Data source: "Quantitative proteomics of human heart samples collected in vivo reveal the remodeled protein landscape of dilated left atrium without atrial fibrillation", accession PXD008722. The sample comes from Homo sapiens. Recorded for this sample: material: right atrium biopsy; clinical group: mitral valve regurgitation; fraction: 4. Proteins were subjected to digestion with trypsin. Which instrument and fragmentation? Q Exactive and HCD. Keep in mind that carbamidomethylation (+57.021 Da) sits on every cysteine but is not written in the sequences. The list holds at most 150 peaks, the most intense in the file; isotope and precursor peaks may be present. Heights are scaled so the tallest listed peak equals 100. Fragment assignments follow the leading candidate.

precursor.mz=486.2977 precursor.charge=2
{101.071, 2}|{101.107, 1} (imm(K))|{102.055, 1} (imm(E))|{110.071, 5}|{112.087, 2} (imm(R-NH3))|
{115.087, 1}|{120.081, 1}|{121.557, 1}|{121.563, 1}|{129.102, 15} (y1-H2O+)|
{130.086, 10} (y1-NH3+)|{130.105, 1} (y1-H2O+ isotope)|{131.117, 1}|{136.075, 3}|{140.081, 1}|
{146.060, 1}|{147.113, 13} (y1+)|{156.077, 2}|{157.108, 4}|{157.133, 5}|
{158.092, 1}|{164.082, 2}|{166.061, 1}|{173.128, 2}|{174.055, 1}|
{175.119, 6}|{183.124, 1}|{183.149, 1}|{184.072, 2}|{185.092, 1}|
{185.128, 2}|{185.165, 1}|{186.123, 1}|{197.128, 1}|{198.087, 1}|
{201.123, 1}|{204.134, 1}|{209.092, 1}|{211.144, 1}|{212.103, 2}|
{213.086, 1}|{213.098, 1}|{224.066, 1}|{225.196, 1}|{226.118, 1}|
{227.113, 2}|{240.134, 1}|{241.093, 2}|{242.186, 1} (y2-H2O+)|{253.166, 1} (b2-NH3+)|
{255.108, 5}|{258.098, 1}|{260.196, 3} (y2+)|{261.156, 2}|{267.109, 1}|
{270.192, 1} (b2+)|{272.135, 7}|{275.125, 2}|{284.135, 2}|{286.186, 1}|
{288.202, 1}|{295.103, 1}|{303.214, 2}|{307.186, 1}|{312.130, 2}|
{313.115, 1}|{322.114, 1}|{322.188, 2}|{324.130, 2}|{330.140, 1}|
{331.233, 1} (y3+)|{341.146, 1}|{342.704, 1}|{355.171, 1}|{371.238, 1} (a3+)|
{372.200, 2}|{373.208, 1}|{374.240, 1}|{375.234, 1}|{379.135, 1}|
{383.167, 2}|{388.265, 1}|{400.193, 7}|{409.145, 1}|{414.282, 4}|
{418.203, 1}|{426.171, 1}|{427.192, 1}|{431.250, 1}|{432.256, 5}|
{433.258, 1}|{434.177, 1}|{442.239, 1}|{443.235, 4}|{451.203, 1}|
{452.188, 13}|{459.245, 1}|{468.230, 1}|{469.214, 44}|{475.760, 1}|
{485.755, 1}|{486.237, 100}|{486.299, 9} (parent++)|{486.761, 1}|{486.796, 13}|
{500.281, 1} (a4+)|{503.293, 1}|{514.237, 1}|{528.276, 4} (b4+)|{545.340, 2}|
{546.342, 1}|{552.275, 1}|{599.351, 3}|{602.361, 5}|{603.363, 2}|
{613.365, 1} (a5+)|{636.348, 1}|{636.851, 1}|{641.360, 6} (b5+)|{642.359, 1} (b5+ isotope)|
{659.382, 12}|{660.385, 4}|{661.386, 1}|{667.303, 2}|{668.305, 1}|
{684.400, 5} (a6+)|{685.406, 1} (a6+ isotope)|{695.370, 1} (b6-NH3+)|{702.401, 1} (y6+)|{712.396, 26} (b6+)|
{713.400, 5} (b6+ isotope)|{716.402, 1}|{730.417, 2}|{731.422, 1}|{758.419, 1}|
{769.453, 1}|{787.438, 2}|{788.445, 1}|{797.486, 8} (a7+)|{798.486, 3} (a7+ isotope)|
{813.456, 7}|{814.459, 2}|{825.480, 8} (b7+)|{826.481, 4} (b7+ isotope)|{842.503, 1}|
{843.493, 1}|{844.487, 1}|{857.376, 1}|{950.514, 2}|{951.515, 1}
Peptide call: LREELAIK
Est. probability: 90%
Elemental formula: C43H78N12O13
Share of listed intensity explained: 26%
Cleavages seen: 5 of 7
Protein match: Golgin subfamily A member 3 (GOLGA3, Q08378)
Position in protein: 813-820
Measured neutral mass: 970.581 Da
Residues the ladder does not order: L1-R2